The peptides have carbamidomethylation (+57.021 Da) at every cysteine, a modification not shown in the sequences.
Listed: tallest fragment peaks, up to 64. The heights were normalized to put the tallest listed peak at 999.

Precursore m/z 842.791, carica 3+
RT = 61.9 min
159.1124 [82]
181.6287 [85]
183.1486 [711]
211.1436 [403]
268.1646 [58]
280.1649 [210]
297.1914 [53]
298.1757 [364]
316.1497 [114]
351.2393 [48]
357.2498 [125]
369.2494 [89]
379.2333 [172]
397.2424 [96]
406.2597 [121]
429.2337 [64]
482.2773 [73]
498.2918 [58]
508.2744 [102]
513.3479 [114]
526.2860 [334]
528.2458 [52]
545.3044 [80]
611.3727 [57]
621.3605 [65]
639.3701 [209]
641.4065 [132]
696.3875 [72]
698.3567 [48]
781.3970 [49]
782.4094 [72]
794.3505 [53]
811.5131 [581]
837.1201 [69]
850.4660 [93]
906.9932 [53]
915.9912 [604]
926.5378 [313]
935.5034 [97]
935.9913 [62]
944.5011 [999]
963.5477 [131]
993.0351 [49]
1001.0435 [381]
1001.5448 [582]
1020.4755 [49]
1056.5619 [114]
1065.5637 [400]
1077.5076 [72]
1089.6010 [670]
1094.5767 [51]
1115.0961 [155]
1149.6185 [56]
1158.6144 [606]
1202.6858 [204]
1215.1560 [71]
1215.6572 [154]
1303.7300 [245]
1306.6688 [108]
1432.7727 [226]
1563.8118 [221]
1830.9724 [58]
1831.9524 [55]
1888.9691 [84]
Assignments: a_2 183.1486, b_2 211.1436, internal LGP 268.1646, b_3-18 280.1649, b_3 298.1757, internal SVE 316.1497, y_3 357.2498, a_4 369.2494, b_4-18 379.2333, b_4 397.2424, y_7(2+) 406.2597, internal LSVE 429.2337, a_5 498.2918, b_5-18 508.2744, y_4 513.3479, b_5 526.2860, internal PGLME 528.2458, y_9(2+) 545.3044, a_6 611.3727, b_6-18 621.3605, b_6 639.3701, y_5 641.4065, b_7 696.3875, y_13(2+) 782.4094, y_7 811.5131, prec-17(3+) 837.1201, b_9 850.4660, y_16-18(2+) 906.9932, y_16(2+) 915.9912, y_8 926.5378, y_17-18(2+) 935.5034, y_17-17(2+) 935.9913, y_17(2+) 944.5011, b_10 963.5477, y_18(2+) 1001.0435, y_18(2+)+i 1001.5448, y_19-18(2+) 1056.5619, y_19(2+) 1065.5637, y_9 1089.6010, y_20(2+) 1115.0961, y_21-18(2+) 1149.6185, y_21(2+) 1158.6144, y_10 1202.6858, y_22(2+) 1215.1560, y_22(2+)+i 1215.6572, y_11 1303.7300, b_13-18 1306.6688, y_12 1432.7727, y_13 1563.8118, y_16 1830.9724
Interpretation: PLSVELGPGLMETIYDGIQRPLK
P(correct): 99%
Next best: none
Modifications: none | Theoretical neutral mass: 2525.3563 Da | Explained intensity: 93% | Backbone bonds with an ion: 18 of 22 | Protein: V-type proton ATPase catalytic subunit A (VMA1, P17255)

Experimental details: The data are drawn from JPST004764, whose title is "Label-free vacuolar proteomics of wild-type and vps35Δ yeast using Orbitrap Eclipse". The sample analysed here came from Saccharomyces cerevisiae. The proteins were cleaved with trypsin. The spectra come from Orbitrap Eclipse, and fragmentation was by HCD.